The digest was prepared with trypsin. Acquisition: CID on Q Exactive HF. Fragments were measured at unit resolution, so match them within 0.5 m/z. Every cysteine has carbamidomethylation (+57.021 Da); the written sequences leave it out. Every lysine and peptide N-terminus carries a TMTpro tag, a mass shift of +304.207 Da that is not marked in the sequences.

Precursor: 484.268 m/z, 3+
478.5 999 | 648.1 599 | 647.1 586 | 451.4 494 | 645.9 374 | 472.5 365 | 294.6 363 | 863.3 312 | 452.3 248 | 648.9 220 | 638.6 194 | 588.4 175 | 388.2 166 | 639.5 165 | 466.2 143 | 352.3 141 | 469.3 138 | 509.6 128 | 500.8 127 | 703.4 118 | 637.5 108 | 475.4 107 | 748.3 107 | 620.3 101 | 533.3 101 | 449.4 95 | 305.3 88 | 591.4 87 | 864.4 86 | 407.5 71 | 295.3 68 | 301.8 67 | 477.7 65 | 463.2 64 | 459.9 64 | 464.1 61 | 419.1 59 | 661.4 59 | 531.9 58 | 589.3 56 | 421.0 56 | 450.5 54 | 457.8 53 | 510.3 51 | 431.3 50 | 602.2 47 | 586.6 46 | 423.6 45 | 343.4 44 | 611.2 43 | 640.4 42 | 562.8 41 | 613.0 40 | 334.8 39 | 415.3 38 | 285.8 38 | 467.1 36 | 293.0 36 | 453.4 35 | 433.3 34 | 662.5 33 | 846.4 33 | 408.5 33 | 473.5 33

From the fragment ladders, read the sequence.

A precursor at m/z 484.268 with charge 3+ means a neutral mass of 1449.782 Da.

y ions: C-terminus first, starting mass water plus a proton (19.018):
y1 451.4: +432.4 = K(+304.21)
y2 588.4: +137.0 = H
y3 703.4: +115.0 = D
The whole peptide (MH+) lies 747.4 above the last y ion, matching unidentified residues

b-ion series, N-terminus onward, starting at 1.007 (a proton):
b1 419.1: +418.1 = N with the terminal +304.21
b2 533.3: +114.2 = N
b3 620.3: +87.0 = S
b4 748.3: +128.0 = Q
b5 863.3: +115.0 = D
Last b ion to whole peptide (MH+, less water): 569.5 = a gap, perhaps H + K(+304.21)

Peptide matched to the spectrum: NNSQDHK, computed mass 1449.782 Da.

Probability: 99%
Matched peaks: 451.4 y1 | 588.4 y2 | 294.6 y2²⁺ | 703.4 y3 | 352.3 y3²⁺ | 459.9 y5²⁺ | 419.1 b1 | 533.3 b2 | 620.3 b3 | 748.3 b4 | 863.3 b5 | 500.8 b6²⁺ | 433.3 y1-H2O | 478.5 precursor-H2O³⁺ | 589.3 y2 13C | 864.4 b5 13C